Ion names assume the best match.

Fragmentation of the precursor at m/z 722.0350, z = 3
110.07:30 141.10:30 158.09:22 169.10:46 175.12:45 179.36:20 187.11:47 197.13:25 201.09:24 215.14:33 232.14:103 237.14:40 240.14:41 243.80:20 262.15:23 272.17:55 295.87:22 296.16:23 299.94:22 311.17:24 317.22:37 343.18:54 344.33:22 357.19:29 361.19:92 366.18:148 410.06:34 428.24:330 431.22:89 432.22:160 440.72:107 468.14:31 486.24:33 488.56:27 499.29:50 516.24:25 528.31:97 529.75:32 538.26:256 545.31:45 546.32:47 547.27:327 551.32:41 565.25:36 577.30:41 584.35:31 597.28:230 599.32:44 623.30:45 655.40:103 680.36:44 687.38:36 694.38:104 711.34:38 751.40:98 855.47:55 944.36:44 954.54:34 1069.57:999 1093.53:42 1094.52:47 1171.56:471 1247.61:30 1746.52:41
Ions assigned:
175.12 y1
232.14 y2
361.19 y3
432.22 y4
545.31 y5
687.38 y7
855.47 y9
428.24 y9 2+
954.54 y10
1069.57 y11
158.09 y1-NH3
343.18 y3-H2O
599.32 y6-NH3
240.14 int PAA
311.17 int PAAA
Candidate: AFADARC(cam)FRDVPAAALAEGR (prob. 90%)
Monoisotopic mass: 2163.0644 Da
Intensity explained: 38%
Backbone bonds with an ion: 9 of 19
Taxon: Homo sapiens
Neutral mass: 2163.083 Da

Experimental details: Sample organism: Homo sapiens. These are HCD spectra.